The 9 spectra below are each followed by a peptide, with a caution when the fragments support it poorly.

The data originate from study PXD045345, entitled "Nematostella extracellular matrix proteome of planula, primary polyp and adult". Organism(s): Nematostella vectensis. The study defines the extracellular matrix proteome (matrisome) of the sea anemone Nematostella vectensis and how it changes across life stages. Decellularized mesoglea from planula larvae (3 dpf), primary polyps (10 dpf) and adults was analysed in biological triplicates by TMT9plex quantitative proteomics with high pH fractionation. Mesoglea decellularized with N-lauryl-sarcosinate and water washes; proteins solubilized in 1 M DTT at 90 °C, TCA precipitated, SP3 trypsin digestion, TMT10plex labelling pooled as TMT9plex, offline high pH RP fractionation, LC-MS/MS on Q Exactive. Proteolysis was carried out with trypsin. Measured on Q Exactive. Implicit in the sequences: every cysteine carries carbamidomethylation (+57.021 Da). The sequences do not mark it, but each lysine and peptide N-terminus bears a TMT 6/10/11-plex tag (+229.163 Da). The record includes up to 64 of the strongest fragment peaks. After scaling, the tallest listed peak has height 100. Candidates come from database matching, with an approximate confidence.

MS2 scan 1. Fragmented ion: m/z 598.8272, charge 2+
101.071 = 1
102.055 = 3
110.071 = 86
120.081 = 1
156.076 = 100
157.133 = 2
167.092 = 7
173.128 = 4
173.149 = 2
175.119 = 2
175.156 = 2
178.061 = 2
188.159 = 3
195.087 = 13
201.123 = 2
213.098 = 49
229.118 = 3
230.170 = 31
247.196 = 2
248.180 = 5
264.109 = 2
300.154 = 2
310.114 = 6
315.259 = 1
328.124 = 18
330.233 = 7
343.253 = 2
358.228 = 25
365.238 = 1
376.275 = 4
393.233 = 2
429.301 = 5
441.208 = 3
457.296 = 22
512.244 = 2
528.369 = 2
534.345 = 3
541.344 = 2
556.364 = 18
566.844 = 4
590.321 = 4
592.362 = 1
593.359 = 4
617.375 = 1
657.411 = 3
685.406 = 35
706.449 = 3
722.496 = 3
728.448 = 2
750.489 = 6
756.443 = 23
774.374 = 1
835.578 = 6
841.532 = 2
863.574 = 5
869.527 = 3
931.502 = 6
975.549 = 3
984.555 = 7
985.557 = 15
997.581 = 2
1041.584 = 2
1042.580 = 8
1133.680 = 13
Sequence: QVVEAIDGH (99%)
Error: -0.1 ppm | Specificity: one end was not made by the enzyme
Fragment matches:
m/z 156.076: y1
m/z 213.098: y2
m/z 328.124: y3
m/z 441.208: y4
m/z 512.244: y5
m/z 358.228: b1
m/z 457.296: b2
m/z 556.364: b3
m/z 685.406: b4
m/z 756.443: b5
m/z 869.527: b6
m/z 984.555: b7
m/z 1041.584: b8
m/z 195.087: y2-18
m/z 310.114: y3-18
m/z 330.233: a1
m/z 429.301: a2
m/z 528.369: a3
m/z 657.411: a4
m/z 728.448: a5
m/z 841.532: a6
m/z 201.123: int VE-28
m/z 229.118: int VE
m/z 300.154: int VEA
m/z 101.071: imm. Q
m/z 102.055: imm. E
m/z 110.071: imm. H
m/z 230.170: whole tag

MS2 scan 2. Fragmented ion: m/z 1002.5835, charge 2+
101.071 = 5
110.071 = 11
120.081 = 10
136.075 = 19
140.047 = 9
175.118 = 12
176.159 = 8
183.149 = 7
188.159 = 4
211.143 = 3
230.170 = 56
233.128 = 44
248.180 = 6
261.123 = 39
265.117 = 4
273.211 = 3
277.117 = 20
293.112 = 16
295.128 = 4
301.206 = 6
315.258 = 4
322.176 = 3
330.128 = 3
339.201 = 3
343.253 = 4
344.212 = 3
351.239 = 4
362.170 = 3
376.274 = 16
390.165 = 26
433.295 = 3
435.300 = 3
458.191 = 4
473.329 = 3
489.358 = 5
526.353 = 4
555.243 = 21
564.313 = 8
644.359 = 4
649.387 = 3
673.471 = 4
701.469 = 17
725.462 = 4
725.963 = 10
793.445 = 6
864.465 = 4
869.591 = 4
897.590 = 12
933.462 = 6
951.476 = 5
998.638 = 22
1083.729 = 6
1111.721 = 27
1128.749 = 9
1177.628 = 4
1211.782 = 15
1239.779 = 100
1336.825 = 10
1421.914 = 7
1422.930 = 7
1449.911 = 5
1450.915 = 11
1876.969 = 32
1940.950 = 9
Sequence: NKPVTLQPIPYEF (99%)
Error: +1.3 ppm | Specificity: one end was not made by the enzyme
Fragment matches:
m/z 295.128: y2
m/z 458.191: y3
m/z 555.243: y4
m/z 344.212: b1
m/z 701.469: b2
m/z 897.590: b4
m/z 998.638: b5
m/z 1111.721: b6
m/z 1239.779: b7
m/z 1336.825: b8
m/z 1449.911: b9
m/z 725.462: b9^2+
m/z 277.117: y2-18
m/z 673.471: a2
m/z 869.591: a4
m/z 1083.729: a6
m/z 1211.782: a7
m/z 1421.914: a9
m/z 339.201: int LQP
m/z 390.165: int PYE
m/z 101.071: imm. Q
m/z 120.081: imm. F
m/z 136.075: imm. Y
m/z 230.170: whole tag

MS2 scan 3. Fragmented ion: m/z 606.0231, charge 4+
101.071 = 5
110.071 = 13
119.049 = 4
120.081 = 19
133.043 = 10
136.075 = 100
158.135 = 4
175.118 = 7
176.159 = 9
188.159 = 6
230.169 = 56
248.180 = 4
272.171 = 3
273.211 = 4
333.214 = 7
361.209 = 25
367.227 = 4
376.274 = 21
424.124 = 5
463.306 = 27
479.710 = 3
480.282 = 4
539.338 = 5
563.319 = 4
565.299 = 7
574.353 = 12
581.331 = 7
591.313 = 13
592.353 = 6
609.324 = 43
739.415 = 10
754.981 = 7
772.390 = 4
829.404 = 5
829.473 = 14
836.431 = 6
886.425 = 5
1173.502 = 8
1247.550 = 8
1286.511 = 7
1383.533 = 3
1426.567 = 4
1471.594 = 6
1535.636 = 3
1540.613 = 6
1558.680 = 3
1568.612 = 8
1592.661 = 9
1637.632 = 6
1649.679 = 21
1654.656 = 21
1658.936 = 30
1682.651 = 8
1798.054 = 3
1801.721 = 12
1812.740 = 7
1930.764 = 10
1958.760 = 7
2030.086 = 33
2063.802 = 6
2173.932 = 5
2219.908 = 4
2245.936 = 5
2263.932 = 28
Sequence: no reliable match

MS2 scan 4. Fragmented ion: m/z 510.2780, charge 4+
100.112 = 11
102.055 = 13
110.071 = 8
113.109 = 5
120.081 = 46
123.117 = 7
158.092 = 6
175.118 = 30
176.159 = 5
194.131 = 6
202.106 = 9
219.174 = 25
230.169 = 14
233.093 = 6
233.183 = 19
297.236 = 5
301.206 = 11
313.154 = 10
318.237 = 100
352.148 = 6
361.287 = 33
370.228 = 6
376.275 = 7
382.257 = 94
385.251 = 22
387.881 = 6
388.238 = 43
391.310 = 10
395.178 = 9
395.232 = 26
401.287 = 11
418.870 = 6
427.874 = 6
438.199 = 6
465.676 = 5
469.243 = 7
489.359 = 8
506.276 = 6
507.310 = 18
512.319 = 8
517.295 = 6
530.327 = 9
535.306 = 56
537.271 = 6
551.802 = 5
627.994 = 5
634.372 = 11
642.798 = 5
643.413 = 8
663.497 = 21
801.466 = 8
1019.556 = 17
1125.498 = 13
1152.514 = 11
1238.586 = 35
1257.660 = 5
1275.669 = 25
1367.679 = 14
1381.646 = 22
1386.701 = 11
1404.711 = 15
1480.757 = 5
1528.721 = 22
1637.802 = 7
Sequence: no reliable match

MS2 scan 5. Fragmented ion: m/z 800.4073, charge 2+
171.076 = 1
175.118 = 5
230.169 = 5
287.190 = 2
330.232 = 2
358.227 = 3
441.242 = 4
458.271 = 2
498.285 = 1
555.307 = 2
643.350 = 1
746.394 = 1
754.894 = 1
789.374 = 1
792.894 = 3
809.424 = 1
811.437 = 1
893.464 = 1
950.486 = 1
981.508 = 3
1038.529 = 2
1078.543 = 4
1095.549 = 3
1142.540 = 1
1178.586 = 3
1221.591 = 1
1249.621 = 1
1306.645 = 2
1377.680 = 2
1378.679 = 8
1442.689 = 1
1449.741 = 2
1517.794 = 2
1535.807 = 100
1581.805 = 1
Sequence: GAM[Oxidation]GGP[Oxidation]GPAGQP[Oxidation]GIR (75%); alternatively other (25%)
Fragment matches:
m/z 175.118: y1
m/z 458.271: y4
m/z 643.350: y6
m/z 811.437: y8
m/z 981.508: y10
m/z 1038.529: y11
m/z 1095.549: y12
m/z 287.190: b1
m/z 358.227: b2
m/z 789.374: b7
m/z 1142.540: b11
m/z 441.242: y4-17
m/z 1178.586: y13-64
m/z 1249.621: y14-64
m/z 498.285: b4-64
m/z 555.307: b5-64
m/z 893.464: b9-64
m/z 950.486: b10-64
m/z 1078.543: b11-64
m/z 330.232: a2
m/z 230.169: whole tag

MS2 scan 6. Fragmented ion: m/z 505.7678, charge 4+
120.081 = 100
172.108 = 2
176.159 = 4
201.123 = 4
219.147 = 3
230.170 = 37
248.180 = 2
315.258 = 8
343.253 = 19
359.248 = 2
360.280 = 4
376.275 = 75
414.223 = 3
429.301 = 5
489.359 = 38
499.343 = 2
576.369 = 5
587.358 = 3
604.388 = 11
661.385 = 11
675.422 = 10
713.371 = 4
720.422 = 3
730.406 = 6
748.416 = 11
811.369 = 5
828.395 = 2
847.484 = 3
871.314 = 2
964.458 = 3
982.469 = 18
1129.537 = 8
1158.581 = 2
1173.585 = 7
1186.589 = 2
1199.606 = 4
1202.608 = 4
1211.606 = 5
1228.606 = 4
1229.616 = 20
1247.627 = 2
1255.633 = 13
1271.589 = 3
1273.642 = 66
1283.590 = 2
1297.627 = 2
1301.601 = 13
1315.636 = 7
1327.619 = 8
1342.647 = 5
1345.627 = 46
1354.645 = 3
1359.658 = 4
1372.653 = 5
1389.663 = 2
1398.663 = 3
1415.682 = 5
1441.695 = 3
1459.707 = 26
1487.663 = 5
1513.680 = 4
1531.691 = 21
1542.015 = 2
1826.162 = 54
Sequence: INFGSVFPTDADLK and a calcium ion in place of two protons (+37.947 Da), position not fixed by the fragments (90%)
Fragment matches:
m/z 376.275: y1
m/z 489.359: y2
m/z 604.388: y3
m/z 675.422: y4
m/z 828.395: y5
m/z 1359.658: y10
m/z 343.253: b1
m/z 661.385: b4
m/z 748.416: b5
m/z 847.484: b6
m/z 1345.627: b10
m/z 1531.691: b12
m/z 359.248: y1-17
m/z 587.358: y3-17
m/z 811.369: y5-17
m/z 1342.647: y10-17
m/z 730.406: b5-18
m/z 1327.619: b10-18
m/z 1398.663: b11-18
m/z 1513.680: b12-18
m/z 315.258: a1
m/z 429.301: a2
m/z 576.369: a3
m/z 720.422: a5
m/z 120.081: imm. F
m/z 230.170: whole tag

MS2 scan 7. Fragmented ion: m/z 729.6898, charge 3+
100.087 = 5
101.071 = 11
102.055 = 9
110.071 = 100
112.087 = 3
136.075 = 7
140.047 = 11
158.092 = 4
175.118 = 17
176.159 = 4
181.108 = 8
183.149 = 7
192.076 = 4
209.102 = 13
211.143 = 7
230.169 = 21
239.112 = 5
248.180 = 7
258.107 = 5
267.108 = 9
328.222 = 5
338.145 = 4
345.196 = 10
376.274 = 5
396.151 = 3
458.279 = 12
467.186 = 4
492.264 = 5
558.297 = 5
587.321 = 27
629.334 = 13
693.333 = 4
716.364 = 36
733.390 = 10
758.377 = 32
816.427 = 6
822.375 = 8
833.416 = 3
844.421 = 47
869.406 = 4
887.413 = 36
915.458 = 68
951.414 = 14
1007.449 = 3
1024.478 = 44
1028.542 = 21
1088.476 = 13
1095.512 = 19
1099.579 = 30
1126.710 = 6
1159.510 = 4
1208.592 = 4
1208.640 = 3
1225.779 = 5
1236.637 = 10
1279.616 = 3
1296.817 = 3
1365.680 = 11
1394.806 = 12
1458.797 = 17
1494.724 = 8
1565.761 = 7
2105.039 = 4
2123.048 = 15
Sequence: DLEEQALAHEQ[Deamidated]AVNSM[Oxidation]R (99%)
Error: -0.0 ppm
Fragment matches:
m/z 175.118: y1
m/z 693.333: y6
m/z 822.375: y7
m/z 951.414: y8
m/z 1088.476: y9
m/z 1159.510: y10
m/z 345.196: b1
m/z 458.279: b2
m/z 587.321: b3
m/z 716.364: b4
m/z 844.421: b5
m/z 915.458: b6
m/z 1028.542: b7
m/z 1099.579: b8
m/z 1236.637: b9
m/z 1365.680: b10
m/z 1494.724: b11
m/z 1565.761: b12
m/z 158.092: y1-17
m/z 558.297: y5-64
m/z 629.334: y6-64
m/z 758.377: y7-64
m/z 887.413: y8-64
m/z 1024.478: y9-64
m/z 1095.512: y10-64
m/z 1208.592: y11-64
m/z 816.427: a5
m/z 1208.640: a9
m/z 181.108: int AH-28
m/z 209.102: int AH
m/z 239.112: int HE-28
m/z 258.107: int EQ
m/z 267.108: int HE
m/z 338.145: int AHE
m/z 396.151: int HEQ[Deamidated]
m/z 467.186: int AHEQ[Deamidated]
m/z 101.071: imm. Q
m/z 102.055: imm. E
m/z 110.071: imm. H
m/z 112.087: imm. R-17
m/z 230.169: whole tag

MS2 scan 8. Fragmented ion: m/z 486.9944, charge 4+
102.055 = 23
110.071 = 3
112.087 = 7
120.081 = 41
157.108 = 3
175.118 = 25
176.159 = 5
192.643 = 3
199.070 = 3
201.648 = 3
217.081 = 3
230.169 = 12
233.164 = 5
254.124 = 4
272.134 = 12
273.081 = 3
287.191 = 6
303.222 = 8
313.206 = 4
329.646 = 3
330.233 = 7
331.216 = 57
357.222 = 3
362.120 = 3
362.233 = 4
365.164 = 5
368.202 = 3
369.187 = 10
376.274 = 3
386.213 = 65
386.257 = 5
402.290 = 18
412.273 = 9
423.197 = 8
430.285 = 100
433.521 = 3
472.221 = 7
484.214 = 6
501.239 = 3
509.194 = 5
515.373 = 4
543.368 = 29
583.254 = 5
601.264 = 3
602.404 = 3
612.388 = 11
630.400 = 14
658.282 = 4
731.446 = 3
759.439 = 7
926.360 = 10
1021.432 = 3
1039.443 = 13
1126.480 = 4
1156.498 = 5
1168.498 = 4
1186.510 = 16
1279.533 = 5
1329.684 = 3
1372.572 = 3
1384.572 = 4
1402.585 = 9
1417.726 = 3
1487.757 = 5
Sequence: TVLSEFLVSNSDPNR plus a calcium ion in place of two protons (+37.947 Da), site not determined (90%)
Fragment matches:
m/z 175.118: y1
m/z 386.213: y3
m/z 926.360: y8
m/z 1039.443: y9
m/z 1186.510: y10
m/z 658.282: y11^2+
m/z 1402.585: y12
m/z 331.216: b1
m/z 430.285: b2
m/z 543.368: b3
m/z 630.400: b4
m/z 759.439: b5
m/z 157.108: y1-18
m/z 272.134: y2-17
m/z 368.202: y3-18
m/z 369.187: y3-17
m/z 362.120: y6-17^2+
m/z 1021.432: y9-18
m/z 1168.498: y10-18
m/z 1384.572: y12-18
m/z 412.273: b2-18
m/z 612.388: b4-18
m/z 303.222: a1
m/z 402.290: a2
m/z 515.373: a3
m/z 602.404: a4
m/z 731.446: a5
m/z 199.070: int SE-18
m/z 217.081: int SE
m/z 102.055: imm. E
m/z 112.087: imm. R-17
m/z 120.081: imm. F
m/z 230.169: whole tag

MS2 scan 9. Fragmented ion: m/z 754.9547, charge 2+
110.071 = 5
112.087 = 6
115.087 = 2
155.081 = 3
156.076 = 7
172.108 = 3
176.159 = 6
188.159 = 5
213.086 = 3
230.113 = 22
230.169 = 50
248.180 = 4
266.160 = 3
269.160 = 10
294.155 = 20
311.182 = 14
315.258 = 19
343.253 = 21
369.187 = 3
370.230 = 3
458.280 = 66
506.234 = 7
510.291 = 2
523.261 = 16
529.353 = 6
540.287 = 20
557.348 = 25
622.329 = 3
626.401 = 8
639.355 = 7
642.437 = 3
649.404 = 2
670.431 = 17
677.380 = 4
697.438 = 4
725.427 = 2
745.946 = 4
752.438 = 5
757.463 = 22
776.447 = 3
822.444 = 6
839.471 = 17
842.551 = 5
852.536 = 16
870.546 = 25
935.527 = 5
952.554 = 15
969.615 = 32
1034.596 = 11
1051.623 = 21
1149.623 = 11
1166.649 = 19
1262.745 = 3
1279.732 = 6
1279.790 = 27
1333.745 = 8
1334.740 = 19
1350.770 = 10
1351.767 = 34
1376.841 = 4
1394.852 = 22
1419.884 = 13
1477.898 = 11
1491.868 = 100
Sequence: IDVISLVPGRPN (99%)
Error: +1.5 ppm | Specificity: one end was not made by the enzyme
Fragment matches:
m/z 230.113: y2
m/z 540.287: y5
m/z 639.355: y6
m/z 752.438: y7
m/z 839.471: y8
m/z 952.554: y9
m/z 1051.623: y10
m/z 1166.649: y11
m/z 343.253: b1
m/z 458.280: b2
m/z 557.348: b3
m/z 670.431: b4
m/z 757.463: b5
m/z 870.546: b6
m/z 969.615: b7
m/z 1279.790: b10
m/z 1376.841: b11
m/z 213.086: y2-17
m/z 369.187: y3-17
m/z 523.261: y5-17
m/z 622.329: y6-17
m/z 822.444: y8-17
m/z 935.527: y9-17
m/z 1034.596: y10-17
m/z 1149.623: y11-17
m/z 852.536: b6-18
m/z 315.258: a1
m/z 529.353: a3
m/z 642.437: a4
m/z 842.551: a6
m/z 745.946: p-18^2+
m/z 155.081: int PG
m/z 311.182: int PGR
m/z 112.087: imm. R-17
m/z 230.169: whole tag